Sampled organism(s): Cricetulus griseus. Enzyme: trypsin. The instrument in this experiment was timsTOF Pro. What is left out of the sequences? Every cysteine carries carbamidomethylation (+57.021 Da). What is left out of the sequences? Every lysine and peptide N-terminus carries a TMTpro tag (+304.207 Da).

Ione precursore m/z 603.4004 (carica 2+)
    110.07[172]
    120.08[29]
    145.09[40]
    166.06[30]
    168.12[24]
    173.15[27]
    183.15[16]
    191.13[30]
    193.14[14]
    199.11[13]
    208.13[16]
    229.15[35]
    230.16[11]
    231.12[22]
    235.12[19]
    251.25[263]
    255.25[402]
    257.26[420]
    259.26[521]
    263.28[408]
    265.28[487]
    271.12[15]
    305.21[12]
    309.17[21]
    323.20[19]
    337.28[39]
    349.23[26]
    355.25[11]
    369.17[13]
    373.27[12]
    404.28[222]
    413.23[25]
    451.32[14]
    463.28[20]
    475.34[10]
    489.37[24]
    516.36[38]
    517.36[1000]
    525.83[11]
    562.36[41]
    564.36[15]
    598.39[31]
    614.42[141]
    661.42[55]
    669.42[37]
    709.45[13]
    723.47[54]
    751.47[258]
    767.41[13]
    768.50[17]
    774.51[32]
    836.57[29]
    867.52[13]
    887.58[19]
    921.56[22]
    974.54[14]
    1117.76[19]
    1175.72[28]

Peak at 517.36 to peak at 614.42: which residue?
The step is 97.06; proline (P) has residue mass 97.05 and matches it.

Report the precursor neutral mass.
Applying (m/z − 1.00728) × 2 yields 1204.786 Da.

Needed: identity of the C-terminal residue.
Leucine or isoleucine [L/I].

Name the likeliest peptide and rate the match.
VLPHLIPL
Probability: 0.90

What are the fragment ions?
H immonium (110.07); y2 (229.15); whole tag (305.21); b1 (404.28); a2 (489.37); b2 (517.36); b3 (614.42); b4 (751.47)

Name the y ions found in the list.
y2.